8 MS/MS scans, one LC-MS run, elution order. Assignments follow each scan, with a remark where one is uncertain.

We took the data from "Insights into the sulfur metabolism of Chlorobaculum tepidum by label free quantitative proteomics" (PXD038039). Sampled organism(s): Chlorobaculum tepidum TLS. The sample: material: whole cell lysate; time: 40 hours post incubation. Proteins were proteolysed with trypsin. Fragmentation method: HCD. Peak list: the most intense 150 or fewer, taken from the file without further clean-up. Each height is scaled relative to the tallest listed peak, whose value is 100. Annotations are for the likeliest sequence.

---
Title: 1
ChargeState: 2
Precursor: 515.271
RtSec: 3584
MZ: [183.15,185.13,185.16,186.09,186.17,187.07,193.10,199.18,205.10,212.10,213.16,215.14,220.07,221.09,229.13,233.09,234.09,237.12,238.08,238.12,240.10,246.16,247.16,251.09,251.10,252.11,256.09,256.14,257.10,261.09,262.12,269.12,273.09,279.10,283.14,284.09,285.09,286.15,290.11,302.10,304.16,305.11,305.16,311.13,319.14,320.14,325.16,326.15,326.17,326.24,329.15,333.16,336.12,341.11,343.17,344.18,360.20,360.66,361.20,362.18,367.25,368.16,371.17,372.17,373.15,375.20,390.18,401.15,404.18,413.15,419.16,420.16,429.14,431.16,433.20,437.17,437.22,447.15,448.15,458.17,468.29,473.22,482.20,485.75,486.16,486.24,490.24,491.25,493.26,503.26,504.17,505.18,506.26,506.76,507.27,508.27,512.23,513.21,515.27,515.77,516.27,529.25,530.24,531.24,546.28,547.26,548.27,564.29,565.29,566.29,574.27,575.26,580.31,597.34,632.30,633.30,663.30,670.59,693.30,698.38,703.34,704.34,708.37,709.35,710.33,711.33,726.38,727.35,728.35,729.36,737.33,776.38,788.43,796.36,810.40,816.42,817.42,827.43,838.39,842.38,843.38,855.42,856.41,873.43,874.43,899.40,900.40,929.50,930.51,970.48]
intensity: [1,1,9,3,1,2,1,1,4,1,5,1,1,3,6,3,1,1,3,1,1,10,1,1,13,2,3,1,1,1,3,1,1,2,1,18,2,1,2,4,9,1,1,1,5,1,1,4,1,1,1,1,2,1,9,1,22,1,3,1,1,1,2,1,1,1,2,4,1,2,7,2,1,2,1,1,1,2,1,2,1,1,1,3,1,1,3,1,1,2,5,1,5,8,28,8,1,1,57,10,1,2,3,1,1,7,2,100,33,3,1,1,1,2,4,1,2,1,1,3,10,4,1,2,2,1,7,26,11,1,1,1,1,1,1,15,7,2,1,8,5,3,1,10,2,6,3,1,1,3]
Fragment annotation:
304.16  y2 +ER
433.20  y3 +E
663.30  y5 +TE
776.38  y6 +I
873.43  y7 +P
437.22  y7^2
367.25  b3 +RPI
468.29  b4 +T
597.34  b5 +E
726.38  b6 +E
855.42  b7 +E
286.15  y2-H2O
856.41  y7-NH3
580.31  b5-NH3
708.37  b6-H2O
709.35  b6-NH3
838.39  b7-NH3
698.38  a6
827.43  a7
506.26  p-H2O^2
506.76  p-NH3^2
515.27  p^2
305.16  y2 isotope
515.77  p^2 isotope
516.27  p^2 2nd isotope
874.43  y7 isotope
Peptide: RPITEEER (prob. 75%)

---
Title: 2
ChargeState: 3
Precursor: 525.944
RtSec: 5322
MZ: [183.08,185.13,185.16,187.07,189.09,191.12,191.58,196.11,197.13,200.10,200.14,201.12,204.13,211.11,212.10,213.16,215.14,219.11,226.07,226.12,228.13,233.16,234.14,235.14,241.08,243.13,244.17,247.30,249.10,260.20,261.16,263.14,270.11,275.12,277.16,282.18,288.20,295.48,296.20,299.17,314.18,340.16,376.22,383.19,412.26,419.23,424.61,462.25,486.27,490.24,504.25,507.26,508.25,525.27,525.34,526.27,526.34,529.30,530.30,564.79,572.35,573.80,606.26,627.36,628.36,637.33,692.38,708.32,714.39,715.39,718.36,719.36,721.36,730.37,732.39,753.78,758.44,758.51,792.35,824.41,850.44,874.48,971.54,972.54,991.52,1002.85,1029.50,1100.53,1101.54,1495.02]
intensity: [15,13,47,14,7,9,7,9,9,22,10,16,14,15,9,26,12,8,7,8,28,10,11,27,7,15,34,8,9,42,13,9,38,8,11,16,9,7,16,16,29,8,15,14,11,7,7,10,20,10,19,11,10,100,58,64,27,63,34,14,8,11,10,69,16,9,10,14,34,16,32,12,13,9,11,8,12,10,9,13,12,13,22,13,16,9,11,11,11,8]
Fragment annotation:
288.20  y2 +IR
627.36  y5 +PNQ
314.18  y5^2
714.39  y6 +S
1029.50  y9 +GEE
1100.53  y10 +A
213.16  b2 +VL
376.22  b3 +Y
732.39  b7
185.16  a2
228.13  int(VAG)
340.16  int(PNQ)
628.36  y5 isotope
715.39  y6 isotope
1101.54  y10 isotope
Peptide: VLYVAGEESPNQIR via the M+1 peak (prob. 99%)
Chemical formula: C69H111N19O23; Theoretical neutral mass: 1573.8100 Da; Protein: DNA repair protein RadA (radA, Q8KD59); Order taken from the database: V1-L2, G6-E7, P10-Q12, I13-R14

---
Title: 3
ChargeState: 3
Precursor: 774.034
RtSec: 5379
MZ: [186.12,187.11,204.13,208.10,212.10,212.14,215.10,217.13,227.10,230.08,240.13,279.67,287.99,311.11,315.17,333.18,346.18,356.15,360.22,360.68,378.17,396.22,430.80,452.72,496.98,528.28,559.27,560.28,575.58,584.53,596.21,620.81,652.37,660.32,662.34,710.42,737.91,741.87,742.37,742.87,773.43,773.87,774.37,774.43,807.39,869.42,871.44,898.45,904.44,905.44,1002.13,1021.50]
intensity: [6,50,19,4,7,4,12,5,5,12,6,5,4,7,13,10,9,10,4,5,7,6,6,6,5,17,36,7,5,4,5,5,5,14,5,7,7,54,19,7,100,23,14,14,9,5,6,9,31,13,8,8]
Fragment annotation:
204.13  y2 +GK
333.18  y3 +E
559.27  y5 +PE
660.32  y6 +T
807.39  y7 +F
904.44  y8 +P
452.72  y8^2
215.10  b2 +DV
378.17  b3 +Y
186.12  y2-H2O
315.17  y3-H2O
187.11  a2
227.10  int(PE)
311.11  int(YM[Oxidation])
346.18  int(PFT)
356.15  int(PEE)
560.28  y5 isotope
905.44  y8 isotope
Peptide: DVYM[Oxidation]QTFKEEKPFTPEEGK via the M+1 peak (prob. 90%)
Chemical formula: C104H155N23O35S; Theoretical neutral mass: 2318.0777 Da; Protein: HIT family protein (CT0760, Q8KEC9); Order taken from the database: D1-V2, M4-K11, P15-E16, G18-K19

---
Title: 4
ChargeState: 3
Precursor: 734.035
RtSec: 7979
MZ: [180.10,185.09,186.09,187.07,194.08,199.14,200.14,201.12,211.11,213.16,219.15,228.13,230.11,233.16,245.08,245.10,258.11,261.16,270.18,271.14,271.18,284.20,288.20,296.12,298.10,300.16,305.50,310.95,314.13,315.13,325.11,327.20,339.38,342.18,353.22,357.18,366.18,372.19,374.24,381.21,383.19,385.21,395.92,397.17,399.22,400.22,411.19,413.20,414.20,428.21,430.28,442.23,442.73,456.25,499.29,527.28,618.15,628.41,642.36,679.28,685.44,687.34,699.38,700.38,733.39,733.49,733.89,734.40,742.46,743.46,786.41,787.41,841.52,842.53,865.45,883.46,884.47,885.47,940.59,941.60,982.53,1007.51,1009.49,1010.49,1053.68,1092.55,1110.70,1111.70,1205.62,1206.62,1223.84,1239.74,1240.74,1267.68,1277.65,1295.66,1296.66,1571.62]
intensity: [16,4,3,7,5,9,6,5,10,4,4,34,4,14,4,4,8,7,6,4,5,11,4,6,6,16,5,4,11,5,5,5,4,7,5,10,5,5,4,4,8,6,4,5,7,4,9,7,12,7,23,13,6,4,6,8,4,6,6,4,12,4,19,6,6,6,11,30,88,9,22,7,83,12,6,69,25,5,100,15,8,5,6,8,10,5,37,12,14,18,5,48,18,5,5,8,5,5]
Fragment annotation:
430.28  y4
642.36  y6 +PD
699.38  y7 +G
786.41  y8 +S
883.46  y9 +P
442.23  y9^2
982.53  y10 +V
1295.66  y13 +PTD
284.20  b3 +GIL
865.45  y9-H2O
1277.65  y13-H2O
442.73  y9^2 isotope
700.38  y7 isotope
787.41  y8 isotope
884.47  y9 isotope
885.47  y9 2nd isotope
1296.66  y13 isotope
Peptide: GILFEDTQPTDVPSGPDGVVR via the M+1 peak (prob. 90%)
Chemical formula: C96H151N25O34; Theoretical neutral mass: 2198.0855 Da; Protein: Glucokinase, putative (CT2007, Q8KAZ1); Order taken from the database: G1-L3, F4-Q8, P9-D11, P16-D17, G18-R21

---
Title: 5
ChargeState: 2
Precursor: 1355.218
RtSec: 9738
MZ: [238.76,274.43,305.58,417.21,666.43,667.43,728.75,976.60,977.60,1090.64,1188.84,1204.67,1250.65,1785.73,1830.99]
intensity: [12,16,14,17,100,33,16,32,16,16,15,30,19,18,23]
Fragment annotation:
666.43  y6
976.60  y9 +PVN
1090.64  y10 +N
1204.67  y11 +N
1830.99  y17
417.21  b4-H2O
667.43  y6 isotope
977.60  y9 isotope
Peptide: YGITVTDQEVLDAVNNPVNPPAIIR via the M+1 peak (prob. 60%)

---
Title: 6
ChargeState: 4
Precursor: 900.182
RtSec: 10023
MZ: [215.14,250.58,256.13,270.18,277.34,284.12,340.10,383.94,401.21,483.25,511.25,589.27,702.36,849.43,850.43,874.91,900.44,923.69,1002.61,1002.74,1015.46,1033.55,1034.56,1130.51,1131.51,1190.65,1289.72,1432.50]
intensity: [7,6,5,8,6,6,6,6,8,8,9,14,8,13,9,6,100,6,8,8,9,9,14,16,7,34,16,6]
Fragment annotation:
401.21  y3 +PER
589.27  y5 +GM
702.36  y6 +L
849.43  y7 +F
1033.55  y9 +AL
1130.51  b10
215.14  a2
284.12  int(GEP)
850.43  y7 isotope
1034.56  y9 isotope
1131.51  b10 isotope
Peptide: EIGFREPDGEPFM[Oxidation]VELTGDGKQDALFLGMPER via the M+1 peak (prob. 60%)

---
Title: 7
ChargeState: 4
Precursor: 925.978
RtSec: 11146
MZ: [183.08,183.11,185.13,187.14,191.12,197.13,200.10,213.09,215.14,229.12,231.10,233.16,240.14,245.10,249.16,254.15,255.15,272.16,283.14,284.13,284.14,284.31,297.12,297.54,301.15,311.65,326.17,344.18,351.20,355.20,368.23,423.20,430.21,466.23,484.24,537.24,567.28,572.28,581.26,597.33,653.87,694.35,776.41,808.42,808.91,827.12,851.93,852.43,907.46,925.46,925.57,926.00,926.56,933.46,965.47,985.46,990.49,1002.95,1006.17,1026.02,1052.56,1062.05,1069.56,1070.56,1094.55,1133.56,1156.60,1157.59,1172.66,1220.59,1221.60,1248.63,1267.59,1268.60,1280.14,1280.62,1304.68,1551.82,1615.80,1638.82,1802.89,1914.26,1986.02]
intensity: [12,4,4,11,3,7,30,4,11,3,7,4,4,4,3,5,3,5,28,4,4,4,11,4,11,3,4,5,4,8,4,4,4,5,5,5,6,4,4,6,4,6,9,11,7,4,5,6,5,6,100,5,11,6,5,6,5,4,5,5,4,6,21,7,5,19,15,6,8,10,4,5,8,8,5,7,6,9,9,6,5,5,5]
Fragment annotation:
537.24  y4
907.46  y7 +KLE
1133.56  y9 +PE
567.28  y9^2
1220.59  y10 +S
1615.80  y14
808.42  y14^2
851.93  y15^2 +S
933.46  y16^2 +Y
1280.14  y23^2
200.10  b2 +AQ
301.15  b3 +T
1069.56  y9-CH4SO
1156.60  y10-CH4SO
776.41  y14-CH4SO^2
1986.02  y18-CH4SO
183.08  b2-NH3
283.14  b3-H2O
284.13  b3-NH3
484.24  b5-NH3
254.15  int(ISA-H2O)
272.16  int(ISA)
326.17  int(LTE-H2O)
344.18  int(LTE)
355.20  int(PEK)
423.20  int(GIDH)
597.33  int(PEKLE)
284.14  b3-H2O isotope
808.91  y14^2 isotope
852.43  y15^2 isotope
1070.56  y9-CH4SO isotope
1157.59  y10-CH4SO isotope
1221.60  y10 isotope
Peptide: AQTISALTELLSGIDHALYSPGQISPEKLETM[Oxidation]NR via the M+1 peak (prob. 90%)
Chemical formula: C160H263N43O55S; Theoretical neutral mass: 3698.8825 Da; Protein: Protein BatD (CT0078, Q8KG90); Order taken from the database: A1-Q2, I4-L11, S12-L18, P21-I24, P26-E27, K28-E30, T31-R34

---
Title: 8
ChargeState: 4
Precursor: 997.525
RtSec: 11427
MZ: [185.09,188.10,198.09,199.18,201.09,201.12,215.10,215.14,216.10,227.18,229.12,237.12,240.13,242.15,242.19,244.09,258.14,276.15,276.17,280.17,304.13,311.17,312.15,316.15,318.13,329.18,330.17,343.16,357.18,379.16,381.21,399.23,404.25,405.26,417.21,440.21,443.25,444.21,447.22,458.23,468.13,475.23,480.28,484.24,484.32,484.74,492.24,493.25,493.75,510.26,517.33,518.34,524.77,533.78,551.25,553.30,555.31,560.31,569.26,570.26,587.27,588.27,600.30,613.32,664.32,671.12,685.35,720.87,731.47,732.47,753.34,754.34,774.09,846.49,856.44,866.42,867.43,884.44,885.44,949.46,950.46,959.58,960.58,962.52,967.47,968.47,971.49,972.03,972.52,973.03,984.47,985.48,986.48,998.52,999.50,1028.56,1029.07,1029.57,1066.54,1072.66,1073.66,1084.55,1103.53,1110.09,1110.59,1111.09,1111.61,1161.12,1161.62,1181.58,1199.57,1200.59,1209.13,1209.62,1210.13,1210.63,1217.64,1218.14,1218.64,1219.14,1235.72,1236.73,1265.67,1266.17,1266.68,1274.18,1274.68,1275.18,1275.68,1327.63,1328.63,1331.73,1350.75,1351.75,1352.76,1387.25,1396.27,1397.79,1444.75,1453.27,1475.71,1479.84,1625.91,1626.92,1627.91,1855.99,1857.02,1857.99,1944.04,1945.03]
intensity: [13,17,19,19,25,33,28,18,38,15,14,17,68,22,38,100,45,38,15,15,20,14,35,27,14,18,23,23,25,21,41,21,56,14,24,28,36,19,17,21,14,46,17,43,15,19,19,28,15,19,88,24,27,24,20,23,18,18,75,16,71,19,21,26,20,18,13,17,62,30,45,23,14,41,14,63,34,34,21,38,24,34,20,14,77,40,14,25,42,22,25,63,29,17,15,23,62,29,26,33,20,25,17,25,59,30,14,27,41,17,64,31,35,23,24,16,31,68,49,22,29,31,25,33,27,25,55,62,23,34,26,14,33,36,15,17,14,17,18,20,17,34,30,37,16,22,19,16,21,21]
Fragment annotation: no ion series assigned
Peptide: unidentified